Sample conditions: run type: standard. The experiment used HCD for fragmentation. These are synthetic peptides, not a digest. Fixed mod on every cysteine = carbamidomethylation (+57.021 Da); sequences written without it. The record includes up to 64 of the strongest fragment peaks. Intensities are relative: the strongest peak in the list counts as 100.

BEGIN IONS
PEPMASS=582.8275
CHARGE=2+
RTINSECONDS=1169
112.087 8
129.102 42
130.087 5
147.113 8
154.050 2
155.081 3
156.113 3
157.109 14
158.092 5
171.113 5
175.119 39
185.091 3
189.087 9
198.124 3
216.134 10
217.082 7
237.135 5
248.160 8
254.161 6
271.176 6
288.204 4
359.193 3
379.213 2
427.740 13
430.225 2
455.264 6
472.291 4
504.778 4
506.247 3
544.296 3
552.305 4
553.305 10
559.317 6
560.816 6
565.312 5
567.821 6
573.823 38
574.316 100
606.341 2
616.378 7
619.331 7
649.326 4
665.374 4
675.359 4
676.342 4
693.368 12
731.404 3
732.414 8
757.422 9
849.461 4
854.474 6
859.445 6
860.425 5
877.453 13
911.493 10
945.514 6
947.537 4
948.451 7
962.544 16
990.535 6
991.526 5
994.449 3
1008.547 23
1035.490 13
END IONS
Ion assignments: imm(R-NH3) = 112.087, internal PG = 155.081, y1-H2O = 157.109, y1-NH3 = 158.092, y1 = 175.119, internal SP = 185.091, internal TS = 189.087, b2-NH3 = 237.135, b2 = 254.161, y2-NH3 = 271.176, y2 = 288.204, y7²⁺ = 379.213, y8²⁺ = 427.740, b9-H2O²⁺ = 430.225, y4-NH3 = 455.264, y4 = 472.291, y10²⁺ = 504.778, y5 = 559.317, precursor-H2O²⁺ = 573.823, precursor-NH3²⁺ = 574.316, b6 = 606.341, a7 = 665.374, b7-H2O = 675.359, b7-NH3 = 676.342, b7 = 693.368, y7 = 757.422, a9 = 849.461, y8 = 854.474, b9-H2O = 859.445, b9-NH3 = 860.425, b9 = 877.453, y9 = 911.493, a10 = 962.544, b10 = 990.535, y10-NH3 = 991.526, y10 = 1008.547
Best candidate: RPGPPTSPSIR (prob. 99%)
Monoisotopic mass: 1163.6411 Da | Precursor error: -0.6 ppm | Intensity explained: 68% | Bonds covered: 8 of 10 | Neutral mass: 1163.640 Da | Order not fixed by the main ion series: P5-T6, P8-S9